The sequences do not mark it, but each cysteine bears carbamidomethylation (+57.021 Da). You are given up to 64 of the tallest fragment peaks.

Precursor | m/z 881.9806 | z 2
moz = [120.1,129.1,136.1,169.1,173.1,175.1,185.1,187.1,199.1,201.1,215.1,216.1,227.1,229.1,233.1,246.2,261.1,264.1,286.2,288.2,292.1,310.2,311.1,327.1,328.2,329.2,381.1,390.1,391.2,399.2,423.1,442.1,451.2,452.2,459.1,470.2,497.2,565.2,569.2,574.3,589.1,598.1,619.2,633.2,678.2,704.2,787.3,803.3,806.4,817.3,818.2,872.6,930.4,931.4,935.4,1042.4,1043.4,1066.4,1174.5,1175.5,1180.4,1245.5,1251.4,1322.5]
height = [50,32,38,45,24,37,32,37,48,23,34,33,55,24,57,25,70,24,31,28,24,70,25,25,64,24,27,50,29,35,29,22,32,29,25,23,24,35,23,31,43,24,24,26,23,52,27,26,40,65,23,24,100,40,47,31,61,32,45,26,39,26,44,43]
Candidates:
1) LLTIAANMEQLNYLR (very strong)
Molecular formula: C78H131N21O23S | Theoretical neutral mass: 1761.9447 Da | Explained intensity: 31% | Source protein: Augmin complex subunit msd5 (msd5, Q9W0G6) | Residues: 195-209 | Organism: Drosophila melanogaster
Fragment assignments: 136.1 -> immonium Y, 175.1 -> y_1, 199.1 -> a_2, 227.1 -> b_2, 288.2 -> y_2, 310.2 -> b_3-H2O, 328.2 -> b_3, 423.1 -> b_4-H2O, 451.2 -> y_3, 459.1 -> y_7-H2O++, 565.2 -> y_4, 678.2 -> y_5, 806.4 -> y_6, 935.4 -> y_7, 1066.4 -> y_8, 1180.4 -> y_9, 1251.4 -> y_10, 1322.5 -> y_11

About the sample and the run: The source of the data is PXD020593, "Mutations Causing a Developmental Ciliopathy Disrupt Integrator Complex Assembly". The study's record names Drosophila melanogaster and Homo sapiens. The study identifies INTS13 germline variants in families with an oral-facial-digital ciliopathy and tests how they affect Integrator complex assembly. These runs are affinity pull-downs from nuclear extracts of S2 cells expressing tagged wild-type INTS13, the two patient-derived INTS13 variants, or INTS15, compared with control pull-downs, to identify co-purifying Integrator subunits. Sample conditions: strain: S2. The peptides come from proteins digested with trypsin. The instrument was Orbitrap Fusion. Fragment m/z values are accurate only to about 0.5.